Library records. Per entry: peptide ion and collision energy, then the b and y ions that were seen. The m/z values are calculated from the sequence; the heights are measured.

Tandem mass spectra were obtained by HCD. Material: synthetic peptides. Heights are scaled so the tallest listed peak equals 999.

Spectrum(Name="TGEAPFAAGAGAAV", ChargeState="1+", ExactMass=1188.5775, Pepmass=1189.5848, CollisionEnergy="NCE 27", mz_array=[288.119, 317.182, 359.156, 388.219, 445.241, 456.209, 516.278, 587.315, 603.277, 674.314, 745.352, 802.373, 831.436, 873.410, 902.473, 930.432, 1001.469, 1072.506], intensity_array=[40, 30, 170, 10, 100, 90, 220, 190, 200, 589, 799, 320, 999, 579, 180, 300, 649, 410], assignment=["b3", "y4", "b4", "y5", "y6", "b5", "y7", "y8", "b6", "b7", "b8", "b9", "y10", "b10", "y11", "b11", "b12", "b13"])

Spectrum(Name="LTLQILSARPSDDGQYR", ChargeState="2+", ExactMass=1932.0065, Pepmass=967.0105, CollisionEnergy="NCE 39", mz_array=[175.119, 215.139, 328.223, 338.182, 456.282, 523.262, 547.255, 569.366, 638.289, 859.945, 937.401, 996.620, 1295.732, 1410.759], intensity_array=[460, 410, 60, 70, 250, 999, 40, 80, 450, 40, 320, 60, 190, 220], assignment=["y1", "b2", "b3", "y2", "b4", "y4", "y9 2+", "b5", "y5", "y15 2+", "y8", "b9", "b12", "b13"])

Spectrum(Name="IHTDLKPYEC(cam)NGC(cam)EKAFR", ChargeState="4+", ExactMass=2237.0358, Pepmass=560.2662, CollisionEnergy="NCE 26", mz_array=[175.119, 251.150, 261.163, 322.187, 352.198, 393.224, 434.211, 467.225, 491.232, 510.887, 521.319, 553.585, 571.247, 580.309, 591.280, 629.622, 635.769, 639.626, 650.362, 663.305, 688.649, 708.404, 708.991, 717.300, 765.827, 829.874, 867.414], intensity_array=[40, 440, 10, 10, 40, 70, 20, 140, 20, 390, 30, 30, 70, 90, 170, 40, 70, 20, 30, 999, 20, 40, 120, 100, 669, 20, 20], assignment=["y1", "b2", "y4 2+", "y2", "b3", "y3", "y7 2+", "b4", "y8 2+", "y12 3+", "y4", "y13 3+", "y9 2+", "b5", "y14 3+", "y15 3+", "y10 2+", "b16 3+", "y5", "y16 3+", "b17 3+", "b6", "y17 3+", "y11 2+", "y12 2+", "y13 2+", "y7"])

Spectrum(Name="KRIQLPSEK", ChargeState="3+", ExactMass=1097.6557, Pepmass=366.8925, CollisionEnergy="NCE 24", mz_array=[147.113, 230.624, 263.677, 276.155, 287.166, 320.219, 363.187, 368.745, 412.261, 460.240, 476.782, 485.788, 526.346, 573.324, 639.430], intensity_array=[116, 275, 29, 58, 14, 130, 145, 29, 43, 999, 116, 174, 72, 72, 72], assignment=["y1", "y4 2+", "b4 2+", "y2", "y5 2+", "b5 2+", "y3", "b6 2+", "b7 2+", "y4", "b8 2+", "y8 2+", "b4", "y5", "b5"])

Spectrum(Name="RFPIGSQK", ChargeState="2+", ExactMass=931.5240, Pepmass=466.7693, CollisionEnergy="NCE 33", mz_array=[147.113, 257.660, 275.171, 286.171, 304.177, 315.184, 329.687, 362.203, 401.230, 419.225, 514.314, 532.309, 571.335, 629.362, 658.367, 776.430, 786.426], intensity_array=[909, 40, 130, 100, 470, 20, 70, 140, 100, 240, 699, 50, 999, 250, 959, 70, 589], assignment=["y1", "b4 2+", "y2", "b5 2+", "b2", "y6 2+", "b6 2+", "y3", "b3", "y4", "b4", "y5", "b5", "y6", "b6", "y7", "b7"])

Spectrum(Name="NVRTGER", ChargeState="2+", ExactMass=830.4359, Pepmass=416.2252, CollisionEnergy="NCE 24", mz_array=[175.119, 214.119, 304.162, 309.670, 359.204, 361.183, 370.220, 462.231, 471.267, 528.289, 618.332, 657.331], intensity_array=[999, 190, 20, 20, 80, 120, 120, 340, 20, 30, 20, 979], assignment=["y1", "b2", "y2", "y5 2+", "y6 2+", "y3", "b3", "y4", "b4", "b5", "y5", "b6"])

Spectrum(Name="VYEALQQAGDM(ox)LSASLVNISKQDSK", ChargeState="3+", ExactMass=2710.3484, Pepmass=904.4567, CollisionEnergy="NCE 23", mz_array=[234.145, 263.139, 392.182, 463.219, 477.230, 576.303, 688.873, 692.357, 704.361, 818.932, 832.420, 876.446, 903.457, 904.957, 919.484, 940.475, 1004.504, 1018.553, 1068.534, 1125.076, 1160.594, 1225.116, 1376.738], intensity_array=[71, 333, 262, 357, 119, 309, 48, 71, 166, 48, 190, 95, 143, 999, 71, 809, 642, 24, 666, 380, 262, 190, 24], assignment=["y2", "b2", "b3", "b4", "y4", "b5", "y13 2+", "y6", "b6", "y15 2+", "b7", "y16 2+", "b8", "y17 2+", "y8", "y18 2+", "y19 2+", "y9", "y20 2+", "y21 2+", "y22 2+", "y23 2+", "y13"])

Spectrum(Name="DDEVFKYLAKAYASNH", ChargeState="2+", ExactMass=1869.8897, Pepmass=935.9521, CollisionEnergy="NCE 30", mz_array=[156.077, 231.061, 270.120, 357.152, 360.104, 428.189, 459.172, 591.252, 606.241, 662.289, 706.870, 756.404, 790.384, 861.421, 897.399, 974.505, 1081.520, 1137.569, 1265.664, 1412.732], intensity_array=[649, 190, 240, 250, 999, 250, 450, 190, 100, 250, 240, 130, 240, 280, 200, 250, 110, 500, 210, 120], assignment=["y1", "b2", "y2", "y3", "b3", "y4", "b4", "y5", "b5", "y6", "y12 2+", "y13 2+", "y7", "y8", "b7", "y9", "b9", "y10", "y11", "y12"])

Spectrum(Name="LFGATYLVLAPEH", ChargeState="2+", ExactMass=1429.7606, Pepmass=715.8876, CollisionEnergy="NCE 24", mz_array=[156.077, 261.160, 285.119, 318.181, 382.172, 389.218, 453.209, 490.266, 566.293, 653.329, 659.346, 665.362, 766.413, 778.446, 865.482, 941.509, 978.566, 1042.557, 1049.603, 1113.594, 1170.615, 1317.684], intensity_array=[160, 430, 30, 330, 999, 180, 879, 150, 549, 170, 100, 539, 160, 410, 180, 470, 180, 529, 120, 100, 769, 70], assignment=["y1", "b2", "y2", "b3", "y3", "b4", "y4", "b5", "y5", "b6", "y12 2+", "y6", "b7", "y7", "b8", "y8", "b9", "y9", "b10", "y10", "y11", "y12"])

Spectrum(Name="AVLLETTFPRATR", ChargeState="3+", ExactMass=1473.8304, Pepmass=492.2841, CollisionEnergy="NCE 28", mz_array=[171.113, 175.119, 284.197, 374.217, 424.741, 475.264, 539.786, 596.328, 652.870, 702.404], intensity_array=[210, 20, 90, 20, 20, 160, 599, 669, 999, 10], assignment=["b2", "y1", "b3", "y6 2+", "y7 2+", "y8 2+", "y9 2+", "y10 2+", "y11 2+", "y12 2+"])

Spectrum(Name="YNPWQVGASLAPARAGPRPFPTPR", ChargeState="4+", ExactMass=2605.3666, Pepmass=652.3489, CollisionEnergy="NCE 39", mz_array=[175.119, 272.172, 278.114, 373.219, 375.166, 470.272, 473.937, 497.616, 512.788, 535.311, 548.307, 564.322, 588.001, 607.008, 640.031, 682.717, 710.402, 714.393, 744.743, 777.094, 802.463, 845.979, 881.497, 910.008, 959.542, 967.547, 1023.571, 1024.569], intensity_array=[350, 80, 430, 20, 30, 70, 50, 40, 30, 60, 40, 100, 100, 999, 919, 829, 120, 250, 340, 220, 70, 100, 160, 310, 220, 30, 90, 60], assignment=["y1", "y2", "b2", "y3", "b3", "y4", "y13 3+", "y14 3+", "y9 2+", "y15 3+", "y10 2+", "y16 3+", "y17 3+", "y18 3+", "y19 3+", "y20 3+", "y13 2+", "y6", "y21 3+", "y22 3+", "y15 2+", "y16 2+", "y17 2+", "y18 2+", "y19 2+", "y8", "y20 2+", "y9"])

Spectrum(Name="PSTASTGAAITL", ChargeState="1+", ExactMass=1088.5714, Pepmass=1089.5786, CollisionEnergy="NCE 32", mz_array=[185.092, 233.150, 286.140, 357.177, 444.209, 545.257, 602.278, 673.315, 744.352, 857.436, 958.484], intensity_array=[150, 70, 310, 609, 350, 130, 150, 509, 999, 320, 70], assignment=["b2", "y2", "b3", "b4", "b5", "b6", "b7", "b8", "b9", "b10", "b11"])

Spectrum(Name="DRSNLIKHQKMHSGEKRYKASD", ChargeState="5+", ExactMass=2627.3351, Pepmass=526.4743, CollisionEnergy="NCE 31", mz_array=[134.045, 221.077, 407.567, 426.546, 434.238, 451.247, 470.226, 473.210, 482.770, 496.933, 525.944, 527.270, 546.799, 555.611, 570.786, 586.294, 587.965, 601.297, 610.847, 639.315, 643.995, 676.367, 681.690, 699.378, 704.836, 768.883, 827.473, 832.912, 901.442], intensity_array=[301, 183, 150, 129, 537, 311, 118, 559, 64, 258, 226, 301, 118, 64, 376, 902, 333, 999, 107, 483, 655, 97, 75, 387, 150, 64, 204, 140, 107], assignment=["y1", "y2", "b10 3+", "y11 3+", "y7 2+", "b11 3+", "y12 3+", "b4", "b8 2+", "b12 3+", "b13 3+", "y9 2+", "b9 2+", "y14 3+", "y10 2+", "b5", "b15 3+", "y15 3+", "b10 2+", "y11 2+", "y16 3+", "b11 2+", "y17 3+", "b6", "y12 2+", "y13 2+", "b7", "y14 2+", "y15 2+"])